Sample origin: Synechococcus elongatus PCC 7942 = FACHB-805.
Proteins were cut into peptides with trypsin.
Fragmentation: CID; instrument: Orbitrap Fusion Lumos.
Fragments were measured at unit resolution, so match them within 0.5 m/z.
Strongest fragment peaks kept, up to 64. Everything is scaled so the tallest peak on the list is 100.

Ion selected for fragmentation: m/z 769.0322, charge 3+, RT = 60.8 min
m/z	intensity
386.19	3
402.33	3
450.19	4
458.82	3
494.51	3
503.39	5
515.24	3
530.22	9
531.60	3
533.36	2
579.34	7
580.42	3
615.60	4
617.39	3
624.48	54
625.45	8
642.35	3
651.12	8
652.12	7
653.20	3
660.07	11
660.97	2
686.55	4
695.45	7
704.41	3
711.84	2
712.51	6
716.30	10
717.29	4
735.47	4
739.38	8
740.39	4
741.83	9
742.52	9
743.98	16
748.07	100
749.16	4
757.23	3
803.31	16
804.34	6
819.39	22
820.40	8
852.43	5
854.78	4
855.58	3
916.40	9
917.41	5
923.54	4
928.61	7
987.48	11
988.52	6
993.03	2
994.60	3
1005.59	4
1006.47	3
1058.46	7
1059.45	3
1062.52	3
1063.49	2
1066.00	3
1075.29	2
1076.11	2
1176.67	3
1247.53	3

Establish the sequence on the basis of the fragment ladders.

The precursor sits at m/z 769.0322 with charge 3+, so the neutral mass is 2304.075 Da.

Take water plus a proton (19.018) as the start and read the y series from the C-terminus:
y 450.19: +431.17 = unidentified residues
y 579.34: +129.15 = E
y 716.30: +136.96 = H
y 803.31: +87.01 = S
y 916.40: +113.09 = L/I
y 987.48: +71.08 = A
y 1058.46: +70.98 = A
Gap from the last y ion to MH+: 1246.62 = unidentified residues

The b series is read from the N-terminus and starts from a proton (1.007):
b 617.39: +616.38 = unidentified residues
b 704.41: +87.02 = S
b 819.39: +114.98 = D
b 1005.59: +186.20 = W
b 1062.52: +56.93 = G
b 1176.67: +114.15 = N
b 1247.53: +70.86 = A

The steps fix <616.38>SDWGNAAALSHE<431.17>, where a mass stands for residues that they leave open. Mass does not tell L from I, so L stands for either.

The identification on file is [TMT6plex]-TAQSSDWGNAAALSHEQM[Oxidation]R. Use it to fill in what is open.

616.38 Da is [TMT6plex]-TAQS, whose residues add up to 616.338.
431.17 Da is QM[Oxidation]R, whose residues add up to 431.195.
The peptide's calculated mass is 2304.076 Da.

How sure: 0.99
Matched peaks:
450.19  y3
530.22  b3 or y9(2+)
579.34  y4
580.42  y4 M+1
617.39  b4
624.48  b10(2+)
651.12  y12(2+) or b11-H2O(2+)
660.07  b11(2+)
695.45  b12(2+)
704.41  b5
716.30  y5
717.29  y5 M+1
743.98  y13(2+)
803.31  y6
804.34  y6 M+1
819.39  b6
820.40  b6 M+1
916.40  y7
917.41  y7 M+1
928.61  b16(2+)
987.48  y8
1005.59  b7
1006.47  b7 M+1
1058.46  y9
1059.45  y9 M+1
1062.52  b8
1063.49  b8 M+1
1066.00  b18(2+)
1176.67  b9
1247.53  b10